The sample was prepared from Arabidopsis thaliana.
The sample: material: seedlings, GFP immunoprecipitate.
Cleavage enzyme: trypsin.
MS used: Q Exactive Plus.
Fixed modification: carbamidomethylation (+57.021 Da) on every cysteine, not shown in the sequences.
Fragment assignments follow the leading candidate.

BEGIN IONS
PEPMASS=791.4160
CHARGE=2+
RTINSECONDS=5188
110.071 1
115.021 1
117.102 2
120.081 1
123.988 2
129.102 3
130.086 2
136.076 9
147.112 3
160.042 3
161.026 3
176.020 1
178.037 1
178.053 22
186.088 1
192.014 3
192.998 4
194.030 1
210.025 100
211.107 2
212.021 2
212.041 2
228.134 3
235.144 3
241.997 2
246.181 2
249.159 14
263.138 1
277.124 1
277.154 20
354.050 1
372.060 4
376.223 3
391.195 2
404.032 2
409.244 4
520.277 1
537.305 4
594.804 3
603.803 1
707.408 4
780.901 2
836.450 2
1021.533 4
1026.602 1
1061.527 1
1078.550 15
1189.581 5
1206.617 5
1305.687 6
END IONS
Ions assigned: 277.154 b2 | 1078.550 y10 | 249.159 a2 | 136.076 imm. Y | 1305.687 y12 | 1189.581 y11-NH3 | 1206.617 y11 | 1021.533 y9 | 707.408 y6 | 537.305 y4 | 409.244 y3 | 594.804 y11-H2O^2 | 147.112 y1 | 129.102 y1-H2O | 376.223 b3 | 836.450 y7 | 246.181 y2 | 391.195 internal YVQ | 130.086 y1-NH3 | 1061.527 y10-NH3 | 603.803 y11^2 | 520.277 y4-NH3
Best hit: IYVQGGQEGIQYVK
Chance of being right: 99%
PTMs: none
Formula: C72H112N18O22
Matched intensity: 40%
Cleavages seen: 10 of 13